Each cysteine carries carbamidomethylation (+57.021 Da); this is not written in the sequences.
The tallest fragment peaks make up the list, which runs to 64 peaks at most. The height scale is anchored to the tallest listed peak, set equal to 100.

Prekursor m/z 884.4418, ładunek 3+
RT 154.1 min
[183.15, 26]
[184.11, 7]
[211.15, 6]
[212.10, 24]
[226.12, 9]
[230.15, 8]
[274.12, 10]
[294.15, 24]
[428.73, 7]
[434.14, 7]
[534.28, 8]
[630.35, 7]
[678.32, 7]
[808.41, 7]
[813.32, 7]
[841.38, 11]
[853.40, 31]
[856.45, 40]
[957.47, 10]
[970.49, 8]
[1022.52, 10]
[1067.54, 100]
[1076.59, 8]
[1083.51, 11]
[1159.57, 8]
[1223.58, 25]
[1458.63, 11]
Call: DSHPLQYLEFSGPIPNPEELNVR, probability 0.90
PTMs: none
Explained intensity: 60%
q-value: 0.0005
From protein: Disheveled-associated activator of morphogenesis 2 (Daam2, Q80U19)
Position in protein: 29-51
Residues whose order the peaks leave open: D1-Q6, L8-E9, F10-I14, P17-E18, E19-R23
Peaks accounted for:
y5	630.35
y7	856.45
y7(2+)	428.73
y8	970.49
y9	1067.54
y9(2+)	534.28
b6	678.32
b7	841.38
b9	1083.51
int PL-28	183.15
int PN-28	184.11
int PL	211.15
int PN	212.10

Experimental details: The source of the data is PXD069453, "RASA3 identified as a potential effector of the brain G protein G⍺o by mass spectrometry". Species of origin: Mus musculus. Sample conditions: material: whole brain lysate immunoprecipitate; treatment: anti-Gαo IP, GTPγS; dose: 100 µM nucleotide; extract: gel plug in-gel tryptic digest. Digestion enzyme: trypsin. These spectra were measured on Q Exactive Plus.